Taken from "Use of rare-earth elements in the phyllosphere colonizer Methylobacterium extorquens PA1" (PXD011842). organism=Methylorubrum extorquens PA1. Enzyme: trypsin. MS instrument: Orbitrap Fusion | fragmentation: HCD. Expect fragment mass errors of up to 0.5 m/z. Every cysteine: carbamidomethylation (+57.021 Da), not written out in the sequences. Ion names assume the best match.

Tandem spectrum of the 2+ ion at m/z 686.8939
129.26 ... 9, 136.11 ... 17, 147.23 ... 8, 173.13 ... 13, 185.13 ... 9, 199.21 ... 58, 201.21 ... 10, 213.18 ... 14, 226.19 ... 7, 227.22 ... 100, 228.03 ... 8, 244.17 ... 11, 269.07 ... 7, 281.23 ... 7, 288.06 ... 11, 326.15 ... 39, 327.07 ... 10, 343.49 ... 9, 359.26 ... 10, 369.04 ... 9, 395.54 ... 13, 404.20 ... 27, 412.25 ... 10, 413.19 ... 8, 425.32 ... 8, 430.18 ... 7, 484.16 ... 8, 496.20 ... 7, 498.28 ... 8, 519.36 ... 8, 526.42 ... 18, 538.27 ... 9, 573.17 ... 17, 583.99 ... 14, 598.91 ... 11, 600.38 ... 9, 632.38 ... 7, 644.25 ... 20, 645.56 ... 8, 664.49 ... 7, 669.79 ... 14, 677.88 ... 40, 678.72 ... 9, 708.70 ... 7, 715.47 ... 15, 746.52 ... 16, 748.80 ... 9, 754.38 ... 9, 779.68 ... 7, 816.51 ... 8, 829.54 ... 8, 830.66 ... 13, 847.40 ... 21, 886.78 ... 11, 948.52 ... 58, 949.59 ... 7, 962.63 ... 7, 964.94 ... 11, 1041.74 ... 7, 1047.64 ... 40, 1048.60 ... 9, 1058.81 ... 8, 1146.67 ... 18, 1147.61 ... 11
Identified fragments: 404.20 -> y3; 519.36 -> y4; 632.38 -> y5; 746.52 -> y6; 847.40 -> y7; 948.52 -> y8; 1047.64 -> y9; 1146.67 -> y10; 227.22 -> b2; 326.15 -> b3; 425.32 -> b4; 526.42 -> b5; 829.54 -> y7-H2O; 199.21 -> a2; 498.28 -> a5; 677.88 -> precursor-H2O 2+; 949.59 -> y8 isotope; 1048.60 -> y9 isotope; 1147.61 -> y10 isotope
Proposed sequence: LLVVTTNLDTQR (prob. 99%)
Molecular formula: C59H105N17O20
Mass error: +0.8 ppm
Cleavages seen: 8 of 11
Observed mass: 1371.773 Da